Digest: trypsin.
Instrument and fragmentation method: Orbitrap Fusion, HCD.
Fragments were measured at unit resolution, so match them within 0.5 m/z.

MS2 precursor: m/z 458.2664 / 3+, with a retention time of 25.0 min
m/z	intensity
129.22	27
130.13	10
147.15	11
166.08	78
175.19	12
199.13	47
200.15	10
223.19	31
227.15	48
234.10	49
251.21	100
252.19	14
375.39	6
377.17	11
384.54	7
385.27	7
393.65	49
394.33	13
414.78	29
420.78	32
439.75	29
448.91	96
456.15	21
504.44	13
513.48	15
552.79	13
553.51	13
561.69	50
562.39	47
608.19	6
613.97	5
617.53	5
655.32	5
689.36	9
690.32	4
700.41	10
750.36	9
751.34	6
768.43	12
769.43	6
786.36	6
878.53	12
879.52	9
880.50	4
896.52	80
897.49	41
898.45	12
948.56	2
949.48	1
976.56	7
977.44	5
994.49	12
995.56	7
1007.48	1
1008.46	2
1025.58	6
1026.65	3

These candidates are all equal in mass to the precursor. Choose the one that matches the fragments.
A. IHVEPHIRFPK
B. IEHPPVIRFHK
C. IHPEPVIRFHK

Option: C; peptide: IHPEPVIRFHK.

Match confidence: confident, 99%
Fragment ions:
129.22 → y1-H2O
147.15 → y1
223.19 → a2
251.21 → b2
393.65 → b7^2+
420.78 → y10^3+
448.91 → y7^2+
504.44 → y8-H2O^2+
513.48 → y8^2+
552.79 → y9-H2O^2+
561.69 → y9^2+
613.97 → b10^2+
655.32 → b6-H2O
700.41 → y5
768.43 → b7-H2O
769.43 → b7-H2O iso1
786.36 → b7
896.52 → y7
897.49 → y7 iso1
1025.58 → y8
1026.65 → y8 iso1